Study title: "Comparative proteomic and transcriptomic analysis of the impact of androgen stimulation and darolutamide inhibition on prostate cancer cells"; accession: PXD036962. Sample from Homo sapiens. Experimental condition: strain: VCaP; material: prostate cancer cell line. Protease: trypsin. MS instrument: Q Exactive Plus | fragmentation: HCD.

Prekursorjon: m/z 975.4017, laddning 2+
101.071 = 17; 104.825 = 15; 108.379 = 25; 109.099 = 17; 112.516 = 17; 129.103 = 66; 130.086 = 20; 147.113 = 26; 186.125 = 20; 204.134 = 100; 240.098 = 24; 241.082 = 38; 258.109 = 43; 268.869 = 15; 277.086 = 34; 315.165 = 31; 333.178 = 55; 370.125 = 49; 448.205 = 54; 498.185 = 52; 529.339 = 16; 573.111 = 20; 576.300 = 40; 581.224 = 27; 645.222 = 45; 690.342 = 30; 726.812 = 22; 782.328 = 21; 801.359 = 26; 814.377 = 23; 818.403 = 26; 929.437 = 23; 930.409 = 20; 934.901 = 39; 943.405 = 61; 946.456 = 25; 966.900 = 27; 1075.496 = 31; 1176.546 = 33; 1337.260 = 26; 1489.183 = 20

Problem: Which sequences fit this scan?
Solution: (-17.03)-QEEQM(+15.99)ETEQQNKDEGK (confident)

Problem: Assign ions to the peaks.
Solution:
y1 +K: 147.113
y2 +G: 204.134
y3 +E: 333.178
y4 +D: 448.205
y5 +K: 576.300
y6 +N: 690.342
y7 +Q: 818.403
y8 +Q: 946.456
y9 +E: 1075.496
y10 +T: 1176.546
y12 2+ +M(+15.99)E: 726.812
b2 +(-17.03)-QE: 241.082
b3 +E: 370.125
b4 +Q: 498.185
b5 +M(+15.99): 645.222
y1-H2O: 129.103
y1-NH3: 130.086
y2-H2O: 186.125
y3-H2O: 315.165
y8-NH3: 929.437
y13-NH3 2+: 782.328
b5-CH4SO: 581.224
precursor-CH4SO 2+: 943.405
precursor-NH3 2+: 966.900
internal-EQ-H2O: 240.098
internal-EQ: 258.109
internal-M(+15.99)E: 277.086
imm(Q): 101.071

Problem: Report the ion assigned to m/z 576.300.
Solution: Assignment for m/z 576.300: y5, i.e. the last 5 residues (KDEGK), charge 1+.